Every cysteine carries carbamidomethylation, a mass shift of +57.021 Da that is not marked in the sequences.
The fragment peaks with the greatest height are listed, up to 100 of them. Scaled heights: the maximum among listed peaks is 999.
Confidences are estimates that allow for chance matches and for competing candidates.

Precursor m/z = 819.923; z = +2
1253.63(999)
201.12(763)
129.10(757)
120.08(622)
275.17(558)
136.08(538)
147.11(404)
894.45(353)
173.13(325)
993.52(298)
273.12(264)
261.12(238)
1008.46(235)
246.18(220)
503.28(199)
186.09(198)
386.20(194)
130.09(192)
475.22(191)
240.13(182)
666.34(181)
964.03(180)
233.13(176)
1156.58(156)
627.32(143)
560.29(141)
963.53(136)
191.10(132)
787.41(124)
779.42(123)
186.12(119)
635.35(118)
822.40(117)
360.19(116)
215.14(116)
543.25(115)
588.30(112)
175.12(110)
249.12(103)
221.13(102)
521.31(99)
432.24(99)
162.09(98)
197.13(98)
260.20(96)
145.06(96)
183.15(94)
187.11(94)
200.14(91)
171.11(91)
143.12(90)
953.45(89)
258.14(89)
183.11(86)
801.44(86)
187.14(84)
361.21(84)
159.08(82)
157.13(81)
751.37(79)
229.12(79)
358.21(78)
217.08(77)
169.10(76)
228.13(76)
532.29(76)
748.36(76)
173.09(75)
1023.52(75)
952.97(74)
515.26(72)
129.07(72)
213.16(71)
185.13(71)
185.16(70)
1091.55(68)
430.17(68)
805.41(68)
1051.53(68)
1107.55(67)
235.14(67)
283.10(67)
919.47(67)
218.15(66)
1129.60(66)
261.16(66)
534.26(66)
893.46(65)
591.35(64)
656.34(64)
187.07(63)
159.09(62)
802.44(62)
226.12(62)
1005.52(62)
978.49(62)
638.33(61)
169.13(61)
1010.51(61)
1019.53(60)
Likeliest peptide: LSGQPYVDLYAADVK
Certainty: 0.99
Modified residues: none; Elemental formula: C75H115N17O24; Matched intensity: 48%; Specificity: one end was not made by the enzyme; Residues whose order the peaks leave open: L1-S2
Annotation:
mz,ion
147.11,y1
246.18,y2
361.21,y3
432.24,y4
503.28,y5
666.34,y6
779.42,y7
894.45,y8
993.52,y9
1156.58,y10
1253.63,y11
627.32,y11++
201.12,b2
258.14,b3
386.20,b4
129.10,y1-H2O
130.09,y1-NH3
183.11,b2-H2O
240.13,b3-H2O
173.13,a2
358.21,a4
273.12,int. SGQ
360.19,int. PYV
475.22,int. PYVD
588.30,int. PYVDL
136.08,imm(Y)

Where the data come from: The sample: organism: Homo sapiens; material: dental calculus (archaeological). The peptides result from digestion with trypsin. Spectra from Q Exactive Plus, fragmentation method HCD.